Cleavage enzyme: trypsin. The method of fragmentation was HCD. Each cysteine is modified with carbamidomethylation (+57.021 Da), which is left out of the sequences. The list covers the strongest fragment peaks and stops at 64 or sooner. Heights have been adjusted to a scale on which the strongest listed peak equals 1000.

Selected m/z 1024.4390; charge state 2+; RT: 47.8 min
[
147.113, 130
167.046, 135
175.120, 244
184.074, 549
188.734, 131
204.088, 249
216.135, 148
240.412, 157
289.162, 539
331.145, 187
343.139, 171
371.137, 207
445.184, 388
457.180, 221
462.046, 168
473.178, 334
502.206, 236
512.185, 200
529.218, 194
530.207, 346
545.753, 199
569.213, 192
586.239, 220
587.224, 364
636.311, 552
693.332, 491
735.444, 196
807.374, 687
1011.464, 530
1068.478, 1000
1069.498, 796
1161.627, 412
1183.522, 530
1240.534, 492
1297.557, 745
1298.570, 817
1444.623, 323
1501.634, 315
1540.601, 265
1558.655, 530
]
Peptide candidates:
1) GGFGGNGGFGGN[Deamidated]GGFGGGPSYGGR (98%)
PTMs: deamidation on N12 | Molecular formula: C88H118N28O30 | Matched intensity: 61% | Bond coverage: 13 of 23 | Precursor neutral mass: 2046.863 Da | Order not shown by the fragments: G1-N6, G14-F15, P19-Y21
Annotated peaks: y1 (175.120), y3 (289.162), b6-NH3 (473.178), b7-H2O (529.218), b8-H2O (586.239), b8-NH3 (587.224), y6 (636.311), y7 (693.332), y9 (807.374), y11 (1011.464), y12 (1068.478), y13 (1183.522), y14 (1240.534), y15 (1297.557), y15 M+1 (1298.570), y16 (1444.623), y17 (1501.634), y18 (1558.655)